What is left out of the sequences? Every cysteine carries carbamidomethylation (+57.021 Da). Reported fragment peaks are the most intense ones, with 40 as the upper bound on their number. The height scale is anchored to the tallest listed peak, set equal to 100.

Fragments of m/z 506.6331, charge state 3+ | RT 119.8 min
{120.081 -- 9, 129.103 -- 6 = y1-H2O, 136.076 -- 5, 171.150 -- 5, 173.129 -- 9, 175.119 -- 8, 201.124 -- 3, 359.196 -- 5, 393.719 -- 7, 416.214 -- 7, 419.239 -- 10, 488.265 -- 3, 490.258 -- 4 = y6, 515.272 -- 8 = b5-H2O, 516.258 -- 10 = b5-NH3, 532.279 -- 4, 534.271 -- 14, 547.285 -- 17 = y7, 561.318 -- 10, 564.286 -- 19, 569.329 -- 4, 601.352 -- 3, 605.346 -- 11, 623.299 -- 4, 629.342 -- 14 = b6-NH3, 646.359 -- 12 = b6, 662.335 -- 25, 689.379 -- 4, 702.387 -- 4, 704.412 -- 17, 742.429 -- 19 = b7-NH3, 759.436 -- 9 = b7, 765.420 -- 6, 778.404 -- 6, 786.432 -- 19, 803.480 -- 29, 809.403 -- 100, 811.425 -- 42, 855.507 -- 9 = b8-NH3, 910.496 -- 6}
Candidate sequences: {"QPLGHLLLVGASGAGK": "90%"}
Calculated monoisotopic mass: 1516.8726 Da; Order not fixed by the main ion series: Q1-L6, L8-V9, A11-K16

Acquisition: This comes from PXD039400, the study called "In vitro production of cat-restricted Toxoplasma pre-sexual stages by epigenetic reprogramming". Organisms in this study: Homo sapiens and Toxoplasma gondii RH. Sample conditions: strain: RH AP2XII-1 mAID / AP2XI-2 mAID; material: infected human foreskin fibroblast cells; genotype: AP2XII-1 and AP2XI-2 conditional double knockdown (auxin-inducible degron); treatment: indole-3-acetic acid (AP2 depletion); time: 48 h; medium: DMEM with 10% fetal bovine serum. Protease for the digest: trypsin. Run on Q Exactive HF.